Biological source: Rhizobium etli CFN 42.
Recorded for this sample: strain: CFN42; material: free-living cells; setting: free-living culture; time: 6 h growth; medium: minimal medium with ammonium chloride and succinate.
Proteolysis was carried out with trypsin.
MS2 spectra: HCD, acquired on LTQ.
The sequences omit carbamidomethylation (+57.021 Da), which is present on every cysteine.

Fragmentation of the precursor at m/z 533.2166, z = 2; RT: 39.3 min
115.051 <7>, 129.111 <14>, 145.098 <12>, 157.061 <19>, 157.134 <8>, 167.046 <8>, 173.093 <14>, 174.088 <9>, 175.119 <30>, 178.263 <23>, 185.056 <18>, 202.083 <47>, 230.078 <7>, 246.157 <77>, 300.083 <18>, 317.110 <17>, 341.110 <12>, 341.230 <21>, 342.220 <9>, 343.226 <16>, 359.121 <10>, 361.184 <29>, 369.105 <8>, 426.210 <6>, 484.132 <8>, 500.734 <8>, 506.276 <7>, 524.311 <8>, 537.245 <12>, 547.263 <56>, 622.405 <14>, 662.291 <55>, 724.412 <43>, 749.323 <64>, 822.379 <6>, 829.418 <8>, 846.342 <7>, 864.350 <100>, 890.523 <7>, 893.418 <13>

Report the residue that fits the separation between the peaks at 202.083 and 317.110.
They sit 115.027 apart, and that matches aspartate (D) (residue mass 115.027).

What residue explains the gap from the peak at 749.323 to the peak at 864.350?
Spacing 115.027 -> aspartate (D), residue mass 115.027.

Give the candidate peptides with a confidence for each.
SNDSDWDAR (99%)

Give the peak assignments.
mz,ion
174.088,a2
175.119,y1
185.056,b2-NH3
202.083,b2
230.078,ND internal
246.157,y2
300.083,b3-NH3
317.110,b3
361.184,y3
547.263,y4
662.291,y5
749.323,y6
846.342,y7-H2O
864.350,y7